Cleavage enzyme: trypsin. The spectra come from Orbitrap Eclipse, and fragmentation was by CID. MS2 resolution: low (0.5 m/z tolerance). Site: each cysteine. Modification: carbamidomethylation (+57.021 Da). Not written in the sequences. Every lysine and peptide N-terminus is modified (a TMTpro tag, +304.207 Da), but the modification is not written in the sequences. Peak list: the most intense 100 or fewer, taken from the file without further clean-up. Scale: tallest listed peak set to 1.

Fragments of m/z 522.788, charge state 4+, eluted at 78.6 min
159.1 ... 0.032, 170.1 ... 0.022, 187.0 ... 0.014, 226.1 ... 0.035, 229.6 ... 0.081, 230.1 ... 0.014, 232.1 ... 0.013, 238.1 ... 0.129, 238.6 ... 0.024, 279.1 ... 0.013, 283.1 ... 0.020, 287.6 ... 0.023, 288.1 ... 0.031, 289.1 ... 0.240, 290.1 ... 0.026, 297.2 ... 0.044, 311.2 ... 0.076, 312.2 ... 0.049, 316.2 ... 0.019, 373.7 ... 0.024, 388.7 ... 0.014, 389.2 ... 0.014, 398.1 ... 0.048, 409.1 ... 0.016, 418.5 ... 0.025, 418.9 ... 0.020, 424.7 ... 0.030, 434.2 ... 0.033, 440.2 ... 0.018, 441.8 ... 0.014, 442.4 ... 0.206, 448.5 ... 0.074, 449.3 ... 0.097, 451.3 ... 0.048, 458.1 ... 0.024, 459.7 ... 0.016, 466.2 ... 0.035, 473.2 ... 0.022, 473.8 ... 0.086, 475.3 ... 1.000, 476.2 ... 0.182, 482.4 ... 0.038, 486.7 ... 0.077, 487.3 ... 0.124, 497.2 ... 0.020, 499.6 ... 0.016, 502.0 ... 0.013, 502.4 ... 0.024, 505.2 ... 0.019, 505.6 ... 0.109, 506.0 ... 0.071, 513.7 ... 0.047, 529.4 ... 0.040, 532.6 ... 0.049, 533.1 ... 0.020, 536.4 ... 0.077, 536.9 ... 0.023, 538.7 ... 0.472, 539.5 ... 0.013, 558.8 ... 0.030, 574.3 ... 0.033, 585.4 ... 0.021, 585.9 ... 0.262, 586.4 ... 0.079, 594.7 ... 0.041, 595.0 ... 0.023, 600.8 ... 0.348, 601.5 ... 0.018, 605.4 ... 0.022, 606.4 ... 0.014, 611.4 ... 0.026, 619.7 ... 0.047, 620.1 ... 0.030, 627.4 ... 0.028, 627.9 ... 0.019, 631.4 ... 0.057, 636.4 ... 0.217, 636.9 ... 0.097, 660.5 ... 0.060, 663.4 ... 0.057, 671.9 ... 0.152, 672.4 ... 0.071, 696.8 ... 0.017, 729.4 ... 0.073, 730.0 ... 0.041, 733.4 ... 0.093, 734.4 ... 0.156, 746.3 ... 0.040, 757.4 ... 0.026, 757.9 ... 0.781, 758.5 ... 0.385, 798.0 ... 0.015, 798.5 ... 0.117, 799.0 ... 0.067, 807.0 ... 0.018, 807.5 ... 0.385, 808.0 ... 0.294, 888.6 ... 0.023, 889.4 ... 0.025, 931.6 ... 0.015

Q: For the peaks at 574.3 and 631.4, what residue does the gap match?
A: Observed difference: 57.1. Matching residue: glycine (G). Residue mass: 57.0.

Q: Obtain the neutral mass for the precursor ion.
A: 2087.123 Da, obtained as 4 × (m/z − 1.00728).

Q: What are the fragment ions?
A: 289.1 [y_3] | 475.3 [y_4] | 238.1 [y_4^2] | 574.3 [y_5] | 631.4 [y_6] | 746.3 [y_7] | 434.2 [b_1] | 487.3 [b_5^2] | 585.9 [b_7^2] | 636.4 [b_8^2] | 671.9 [b_9^2] | 757.9 [b_11^2] | 807.5 [b_12^2] | 798.5 [b_12-18^2] | 159.1 [immonium W] | 476.2 [y_4 13C]

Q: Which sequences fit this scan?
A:
1. EWRPVVVTADGVWGGR [very strong]

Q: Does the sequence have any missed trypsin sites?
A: No site was missed.